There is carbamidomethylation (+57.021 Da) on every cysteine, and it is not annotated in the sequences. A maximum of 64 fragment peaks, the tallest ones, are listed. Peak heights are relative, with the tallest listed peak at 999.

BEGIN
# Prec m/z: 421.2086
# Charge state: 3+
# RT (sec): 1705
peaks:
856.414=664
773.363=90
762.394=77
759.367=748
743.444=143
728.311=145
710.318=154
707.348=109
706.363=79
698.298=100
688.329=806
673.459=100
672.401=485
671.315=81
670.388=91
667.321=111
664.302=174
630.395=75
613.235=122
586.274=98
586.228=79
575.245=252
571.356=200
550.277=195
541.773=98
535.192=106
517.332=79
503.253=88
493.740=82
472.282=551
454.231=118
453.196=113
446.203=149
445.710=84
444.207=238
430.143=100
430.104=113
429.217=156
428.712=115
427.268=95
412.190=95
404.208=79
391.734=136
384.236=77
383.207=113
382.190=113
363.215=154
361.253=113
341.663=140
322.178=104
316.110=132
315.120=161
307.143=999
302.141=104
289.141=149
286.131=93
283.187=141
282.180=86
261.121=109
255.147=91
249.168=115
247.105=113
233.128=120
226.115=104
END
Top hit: IEYPALMHCK (0.99)
Bond coverage: 6 of 9
From protein: Protein tyrosine phosphatase CtpA (ctpA, A0A0H3C5L5)
Organism: Caulobacter vibrioides
Observed mass: 1260.604 Da
Stretches of unproven order: I1-Y3, C9-K10
Fragment annotation:
internal PAL: 282.180
y2: 307.143
internal LMH: 382.190
y7^2+: 428.712
y3: 444.207
b4: 503.253
y4: 575.245
y5: 688.329
internal PALMHC: 710.318
y6: 759.367
y7: 856.414

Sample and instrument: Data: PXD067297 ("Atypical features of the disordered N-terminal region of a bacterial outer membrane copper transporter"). Organism(s): Caulobacter vibrioides NA1000. The digestion used trypsin. The data come from timsTOF Pro.